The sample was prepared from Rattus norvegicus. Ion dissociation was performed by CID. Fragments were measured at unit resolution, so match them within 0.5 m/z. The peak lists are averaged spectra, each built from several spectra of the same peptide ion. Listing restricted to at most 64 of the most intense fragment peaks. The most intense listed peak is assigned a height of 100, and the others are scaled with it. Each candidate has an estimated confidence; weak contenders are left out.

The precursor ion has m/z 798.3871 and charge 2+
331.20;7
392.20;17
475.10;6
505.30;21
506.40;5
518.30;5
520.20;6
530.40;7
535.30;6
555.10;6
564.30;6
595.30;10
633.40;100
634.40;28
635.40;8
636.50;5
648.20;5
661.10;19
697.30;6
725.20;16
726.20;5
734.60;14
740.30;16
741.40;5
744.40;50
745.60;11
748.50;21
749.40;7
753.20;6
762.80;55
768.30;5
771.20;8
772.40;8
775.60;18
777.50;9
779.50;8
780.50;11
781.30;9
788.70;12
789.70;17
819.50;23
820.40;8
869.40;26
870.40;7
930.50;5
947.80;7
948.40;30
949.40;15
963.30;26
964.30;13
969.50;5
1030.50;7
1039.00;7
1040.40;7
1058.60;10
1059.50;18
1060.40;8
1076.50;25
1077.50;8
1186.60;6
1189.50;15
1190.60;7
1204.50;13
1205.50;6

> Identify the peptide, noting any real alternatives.
AGFMLQEADKLGC(+57.02)R, 99%

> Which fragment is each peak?
392.20 [y3] | 505.30 [y4] | 506.40 [y4 13C] | 520.20 [b5] | 595.30 [y10++] | 633.40 [y5] | 634.40 [y5 13C] | 648.20 [b6] | 661.10 [y11++] | 734.60 [y12++] | 748.50 [y6] | 762.80 [y13++] | 777.50 [b7] | 789.70 [p-H2O++] | 819.50 [y7] | 930.50 [y8-H2O] | 948.40 [y8] | 949.40 [y8 13C] | 963.30 [b9] | 964.30 [b9 13C] | 1058.60 [y9-H2O] | 1059.50 [y9-NH3] | 1060.40 [y9-NH3 13C] | 1076.50 [y9] | 1077.50 [y9 13C] | 1186.60 [b11-H2O] | 1189.50 [y10] | 1190.60 [y10 13C] | 1204.50 [b11] | 1205.50 [b11 13C]